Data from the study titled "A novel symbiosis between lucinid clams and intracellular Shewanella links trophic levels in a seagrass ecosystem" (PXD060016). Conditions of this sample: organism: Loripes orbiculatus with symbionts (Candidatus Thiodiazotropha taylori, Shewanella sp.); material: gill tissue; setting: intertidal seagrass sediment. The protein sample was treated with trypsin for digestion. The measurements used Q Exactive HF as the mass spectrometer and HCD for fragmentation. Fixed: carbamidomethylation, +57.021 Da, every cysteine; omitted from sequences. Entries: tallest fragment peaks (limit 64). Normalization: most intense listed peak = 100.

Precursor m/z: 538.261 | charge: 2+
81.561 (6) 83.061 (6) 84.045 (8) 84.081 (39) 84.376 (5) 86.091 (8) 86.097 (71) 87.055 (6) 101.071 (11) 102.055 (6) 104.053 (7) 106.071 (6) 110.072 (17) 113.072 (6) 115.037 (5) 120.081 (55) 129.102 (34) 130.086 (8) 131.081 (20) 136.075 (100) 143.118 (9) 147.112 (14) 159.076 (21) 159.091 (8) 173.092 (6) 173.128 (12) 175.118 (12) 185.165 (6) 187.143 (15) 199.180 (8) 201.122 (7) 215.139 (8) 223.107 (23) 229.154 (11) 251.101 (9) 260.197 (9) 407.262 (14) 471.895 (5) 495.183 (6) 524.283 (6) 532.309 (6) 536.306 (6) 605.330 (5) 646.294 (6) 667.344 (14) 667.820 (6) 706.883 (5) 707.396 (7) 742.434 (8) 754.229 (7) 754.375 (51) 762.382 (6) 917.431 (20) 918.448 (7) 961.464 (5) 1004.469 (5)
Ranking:
1) ASYSMEFLK - very high, 99%
Explained intensity: 67% | Cleavages seen: 8 of 8 | Neutral mass: 1074.507 Da | Order taken from the database: none
Peaks accounted for:
ion	m/z
Imm-E-H2O	84.045
Imm-K-NH3	84.081
Imm-L/I	86.097
Imm-E	102.055
Imm-M	104.053
Imm-F	120.081
y1-H2O	129.102
y1-NH3	130.086
a2	131.081
Imm-Y	136.075
y1	147.112
b2	159.076
int(SY-CO)	223.107
int(SY)	251.101
y2	260.197
y3	407.262
y4	536.306
y5	667.344
y6	754.375
y7	917.431
y8	1004.469